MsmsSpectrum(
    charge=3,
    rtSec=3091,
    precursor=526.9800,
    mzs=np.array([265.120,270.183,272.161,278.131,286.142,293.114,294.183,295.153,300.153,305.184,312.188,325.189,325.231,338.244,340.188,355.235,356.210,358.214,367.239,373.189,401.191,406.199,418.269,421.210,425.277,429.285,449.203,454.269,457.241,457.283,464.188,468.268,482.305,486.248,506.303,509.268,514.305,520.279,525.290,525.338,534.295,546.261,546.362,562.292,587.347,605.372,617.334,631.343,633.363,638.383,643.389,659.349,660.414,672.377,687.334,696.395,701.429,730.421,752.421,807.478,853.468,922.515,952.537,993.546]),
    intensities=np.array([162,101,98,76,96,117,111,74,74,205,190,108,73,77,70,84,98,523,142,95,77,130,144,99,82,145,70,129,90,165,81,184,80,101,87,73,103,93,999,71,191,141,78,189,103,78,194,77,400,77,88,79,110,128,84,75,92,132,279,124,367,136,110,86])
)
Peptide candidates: {"VGIPIFVTGGIGGVHR": "almost certain"}
Mods: none
Chemical formula: C73H119N21O18
Monoisotopic mass: 1577.9042 Da
Bonds covered: 8 of 15
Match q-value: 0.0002
Protein match: Predicted protein (LOC123449621, F2E0V0)
Organism: Hordeum vulgare
Precursor neutral mass: 1577.918 Da
Peak identities:
m/z 270.183: b3
m/z 295.153: y2-NH3
m/z 358.214: PIF internal
m/z 367.239: b4
m/z 457.283: PIFV internal
m/z 468.268: y4
m/z 525.290: y5
m/z 638.383: y6
m/z 752.421: y8
m/z 853.468: y9
m/z 952.537: y10

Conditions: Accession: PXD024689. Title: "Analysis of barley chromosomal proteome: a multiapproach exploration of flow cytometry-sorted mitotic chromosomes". The sample originates from Hordeum vulgare. Cleaved with trypsin. Instrument | maXis.